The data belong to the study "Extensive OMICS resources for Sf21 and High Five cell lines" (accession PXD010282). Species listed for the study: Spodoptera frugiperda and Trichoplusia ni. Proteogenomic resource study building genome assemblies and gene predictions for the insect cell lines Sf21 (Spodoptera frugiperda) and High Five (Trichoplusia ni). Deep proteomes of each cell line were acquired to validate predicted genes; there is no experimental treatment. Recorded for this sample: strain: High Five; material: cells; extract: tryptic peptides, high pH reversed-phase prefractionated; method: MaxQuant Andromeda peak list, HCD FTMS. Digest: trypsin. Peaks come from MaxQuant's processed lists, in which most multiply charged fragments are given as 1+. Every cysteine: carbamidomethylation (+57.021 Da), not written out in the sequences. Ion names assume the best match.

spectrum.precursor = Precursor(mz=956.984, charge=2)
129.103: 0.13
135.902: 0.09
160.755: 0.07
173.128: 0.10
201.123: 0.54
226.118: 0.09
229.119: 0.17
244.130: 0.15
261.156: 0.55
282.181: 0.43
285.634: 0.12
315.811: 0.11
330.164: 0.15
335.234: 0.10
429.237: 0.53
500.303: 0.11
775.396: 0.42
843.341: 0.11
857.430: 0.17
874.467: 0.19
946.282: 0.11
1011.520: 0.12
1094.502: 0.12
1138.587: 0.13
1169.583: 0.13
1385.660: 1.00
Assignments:
y(2) +NK: 261.156
y(7): 775.396
y(8) +V: 874.467
y(9) +H: 1011.520
y(11) +GT: 1169.583
y(13) +SE: 1385.660
b(2) +VT: 201.123
b(4) +VE: 429.237
b(11): 1138.587
y(1)-18: 129.103
y(2)-17: 244.130
y(8)-17: 857.430
b(3)-18: 282.181
a(2): 173.128
internal VE: 229.119
internal TVE: 330.164
Proposed sequence: VTVEVSEGTHVSEQAVNK
Estimated confidence: 0.90
PTMs: none; Calculated monoisotopic mass: 1911.9538 Da; Intensity explained: 83%; Bonds covered: 8 of 17; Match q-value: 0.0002; Protein match: MIP18 family protein galla-2 (LOC113491638, A0A7E5V8A3); Residues: 110-127; Taxon: Trichoplusia ni; Residues whose order the peaks leave open: V1-T2, V3-E4, S6-E7, G8-T9, S12-V16, N17-K18